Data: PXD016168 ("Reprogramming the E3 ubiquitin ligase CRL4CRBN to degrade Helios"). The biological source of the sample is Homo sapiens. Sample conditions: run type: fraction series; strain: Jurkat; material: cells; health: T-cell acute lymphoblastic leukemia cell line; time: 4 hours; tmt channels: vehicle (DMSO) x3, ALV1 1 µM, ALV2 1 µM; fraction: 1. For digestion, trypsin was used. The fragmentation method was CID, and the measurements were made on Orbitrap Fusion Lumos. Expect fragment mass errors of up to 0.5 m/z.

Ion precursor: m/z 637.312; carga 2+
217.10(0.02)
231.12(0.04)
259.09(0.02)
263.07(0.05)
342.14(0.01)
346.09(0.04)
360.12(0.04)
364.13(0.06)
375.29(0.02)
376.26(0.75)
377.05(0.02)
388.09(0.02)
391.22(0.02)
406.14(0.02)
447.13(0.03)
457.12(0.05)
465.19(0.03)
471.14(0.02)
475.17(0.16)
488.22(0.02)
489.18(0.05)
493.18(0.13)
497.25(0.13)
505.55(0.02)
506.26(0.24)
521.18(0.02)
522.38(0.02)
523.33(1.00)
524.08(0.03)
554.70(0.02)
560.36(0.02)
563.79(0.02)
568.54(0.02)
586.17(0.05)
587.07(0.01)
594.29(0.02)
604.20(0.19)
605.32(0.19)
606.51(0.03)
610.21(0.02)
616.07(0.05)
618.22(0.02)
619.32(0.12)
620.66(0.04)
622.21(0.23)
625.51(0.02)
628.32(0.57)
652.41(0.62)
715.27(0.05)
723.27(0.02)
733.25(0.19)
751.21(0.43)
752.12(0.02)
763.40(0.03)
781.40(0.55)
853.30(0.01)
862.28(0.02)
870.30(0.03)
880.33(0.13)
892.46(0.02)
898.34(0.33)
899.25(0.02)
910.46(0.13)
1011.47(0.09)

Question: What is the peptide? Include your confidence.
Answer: FDTEEEFK(tmt)
Confidence: 0.99

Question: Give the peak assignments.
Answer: 523.33 [y2], 376.26 [y1], 652.41 [y3], 628.32 [prec-H2O 2+], 781.40 [y4], 751.21 [b6], 898.34 [b7], 506.26 [y2-NH3 or y6 2+], 622.21 [b5], 733.25 [b6-H2O], 604.20 [b5-H2O], 475.17 [b4-H2O], 493.18 [b4], 497.25 [y6-H2O 2+], 910.46 [y5], 880.33 [b7-H2O], 1011.47 [y6], 364.13 [b3], 263.07 [b2], 346.09 [b3-H2O], 763.40 [y4-H2O], 870.30 [a7], 465.19 [a4], 723.27 [a6], 594.29 [a5], 899.25 [b7 isotope], 563.79 [y7 2+], 752.12 [b6 isotope], 892.46 [y5-H2O]

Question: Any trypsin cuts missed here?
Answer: No site was missed.

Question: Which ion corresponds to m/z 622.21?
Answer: m/z: 622.21 | Ion: b5 | Description: the first 5 residues (FDTEE), charge 1+